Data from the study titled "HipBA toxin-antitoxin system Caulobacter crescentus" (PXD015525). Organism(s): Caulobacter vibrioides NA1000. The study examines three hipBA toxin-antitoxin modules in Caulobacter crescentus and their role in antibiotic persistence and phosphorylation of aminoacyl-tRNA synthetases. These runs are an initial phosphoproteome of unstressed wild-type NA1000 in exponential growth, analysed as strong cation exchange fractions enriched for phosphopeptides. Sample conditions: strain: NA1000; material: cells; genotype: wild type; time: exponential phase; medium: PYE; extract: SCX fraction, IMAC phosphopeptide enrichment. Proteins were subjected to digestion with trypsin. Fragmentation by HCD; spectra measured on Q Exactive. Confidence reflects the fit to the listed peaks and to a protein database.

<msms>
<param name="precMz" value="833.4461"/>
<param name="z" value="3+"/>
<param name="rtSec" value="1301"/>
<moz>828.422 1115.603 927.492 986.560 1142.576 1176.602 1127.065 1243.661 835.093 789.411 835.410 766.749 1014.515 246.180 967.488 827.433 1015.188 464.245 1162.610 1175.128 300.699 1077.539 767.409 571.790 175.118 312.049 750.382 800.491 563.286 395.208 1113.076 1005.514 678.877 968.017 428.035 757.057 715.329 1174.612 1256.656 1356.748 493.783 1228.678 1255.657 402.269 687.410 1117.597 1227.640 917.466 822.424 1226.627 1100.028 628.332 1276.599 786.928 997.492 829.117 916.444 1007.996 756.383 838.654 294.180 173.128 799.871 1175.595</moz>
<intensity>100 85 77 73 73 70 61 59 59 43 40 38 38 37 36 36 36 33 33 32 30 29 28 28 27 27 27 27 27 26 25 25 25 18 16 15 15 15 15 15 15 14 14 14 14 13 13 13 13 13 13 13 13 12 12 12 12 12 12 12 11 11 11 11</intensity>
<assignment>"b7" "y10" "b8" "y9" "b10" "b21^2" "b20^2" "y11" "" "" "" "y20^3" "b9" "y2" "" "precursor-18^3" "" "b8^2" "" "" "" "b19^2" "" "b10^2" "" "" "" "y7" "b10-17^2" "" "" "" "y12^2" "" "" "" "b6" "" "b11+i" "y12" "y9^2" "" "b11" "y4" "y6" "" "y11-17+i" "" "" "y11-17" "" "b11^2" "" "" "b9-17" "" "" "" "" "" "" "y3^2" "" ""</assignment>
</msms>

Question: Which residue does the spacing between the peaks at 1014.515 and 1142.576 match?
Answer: The observed gap, 128.061, agrees with the residue mass of glutamine (Q), 128.059.

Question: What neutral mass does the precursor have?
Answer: Evaluating 3 × (m/z − 1.00728) gives 2497.316 Da.

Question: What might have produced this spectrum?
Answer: AEQRTELVSQLQEGEIREGVVK (99%)